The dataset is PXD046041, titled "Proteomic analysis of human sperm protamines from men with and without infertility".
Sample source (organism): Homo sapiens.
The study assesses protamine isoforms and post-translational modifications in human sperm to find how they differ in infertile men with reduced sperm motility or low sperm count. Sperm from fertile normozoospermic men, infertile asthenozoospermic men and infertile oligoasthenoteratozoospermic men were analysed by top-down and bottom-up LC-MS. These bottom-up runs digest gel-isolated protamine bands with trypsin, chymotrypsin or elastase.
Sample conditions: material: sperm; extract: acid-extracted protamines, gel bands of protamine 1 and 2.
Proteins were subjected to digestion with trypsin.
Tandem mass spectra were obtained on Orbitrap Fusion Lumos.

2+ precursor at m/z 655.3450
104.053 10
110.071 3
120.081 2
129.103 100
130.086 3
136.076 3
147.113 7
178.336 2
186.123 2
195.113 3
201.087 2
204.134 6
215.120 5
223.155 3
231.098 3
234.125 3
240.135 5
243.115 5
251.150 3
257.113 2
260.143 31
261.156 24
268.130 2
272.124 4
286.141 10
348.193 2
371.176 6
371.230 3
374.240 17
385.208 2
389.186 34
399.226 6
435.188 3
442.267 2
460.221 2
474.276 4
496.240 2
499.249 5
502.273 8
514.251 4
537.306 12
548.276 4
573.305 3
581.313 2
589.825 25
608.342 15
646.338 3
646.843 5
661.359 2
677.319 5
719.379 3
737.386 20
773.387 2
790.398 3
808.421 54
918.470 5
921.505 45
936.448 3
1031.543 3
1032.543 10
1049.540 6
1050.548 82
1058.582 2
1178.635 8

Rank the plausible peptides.
MKEIAEAYLGGK
Confidence in the match: 99%

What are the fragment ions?
imm. M = 104.05 | y1-H2O = 129.10 | y1-NH3 = 130.09 | imm. Y = 136.08 | y1 = 147.11 | y2-H2O = 186.12 | int(AE) = 201.09 | y2 = 204.13 | b2-NH3 = 243.12 | b2 = 260.14 | y3 = 261.16 | int(AEA) = 272.12 | int(AYL) = 348.19 | b3-H2O = 371.18 | int(KEI) = 371.23 | y4 = 374.24 | int(IAEA) = 385.21 | b3 = 389.19 | int(AEAY) = 435.19 | int(KEIA) = 442.27 | b8-NH3^2 = 460.22 | a4 = 474.28 | b4 = 502.27 | y5 = 537.31 | b5 = 573.31 | y11-NH3^2 = 581.31 | y11^2 = 589.83 | y6 = 608.34 | p-H2O^2 = 646.34 | p-H2O^2 M+1 = 646.84 | y7-H2O = 719.38 | y7 = 737.39 | b7 = 773.39 | y8 = 808.42 | y9 = 921.51 | b8 = 936.45 | y10-H2O = 1032.54 | b9 = 1049.54 | y10 = 1050.55 | y11 = 1178.64